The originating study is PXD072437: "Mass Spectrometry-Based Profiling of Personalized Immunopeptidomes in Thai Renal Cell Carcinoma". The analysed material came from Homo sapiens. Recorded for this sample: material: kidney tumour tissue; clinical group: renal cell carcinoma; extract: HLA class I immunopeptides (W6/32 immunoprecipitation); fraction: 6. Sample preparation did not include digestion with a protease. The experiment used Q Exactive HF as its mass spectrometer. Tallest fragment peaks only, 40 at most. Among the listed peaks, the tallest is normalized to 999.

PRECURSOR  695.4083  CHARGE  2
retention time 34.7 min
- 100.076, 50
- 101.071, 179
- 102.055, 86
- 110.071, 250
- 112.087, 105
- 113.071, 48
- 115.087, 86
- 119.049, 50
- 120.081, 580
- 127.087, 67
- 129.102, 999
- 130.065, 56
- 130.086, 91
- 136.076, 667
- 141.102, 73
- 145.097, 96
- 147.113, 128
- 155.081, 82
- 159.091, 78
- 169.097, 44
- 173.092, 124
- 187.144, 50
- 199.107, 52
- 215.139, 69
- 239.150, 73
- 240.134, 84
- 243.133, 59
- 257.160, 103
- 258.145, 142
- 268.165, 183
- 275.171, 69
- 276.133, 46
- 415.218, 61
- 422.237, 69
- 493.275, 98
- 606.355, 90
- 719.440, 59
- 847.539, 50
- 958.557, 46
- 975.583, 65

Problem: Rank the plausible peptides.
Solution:
  ATLEQKILAFQK (confidence 99%)

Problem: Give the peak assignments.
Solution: 101.071 (immonium Q); 102.055 (immonium E); 120.081 (immonium F); 129.102 (y(1)-H2O); 130.086 (y(1)-NH3); 145.097 (a(2)); 147.113 (y(1)); 155.081 (b(2)-H2O); 173.092 (b(2)); 257.160 (y(2)-H2O); 258.145 (y(2)-NH3); 268.165 (b(3)-H2O); 275.171 (y(2)); 415.218 (b(4)); 422.237 (y(3)); 493.275 (y(4)); 606.355 (y(5)); 719.440 (y(6)); 847.539 (y(7)); 958.557 (y(8)-NH3); 975.583 (y(8))

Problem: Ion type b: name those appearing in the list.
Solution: b2 and b4.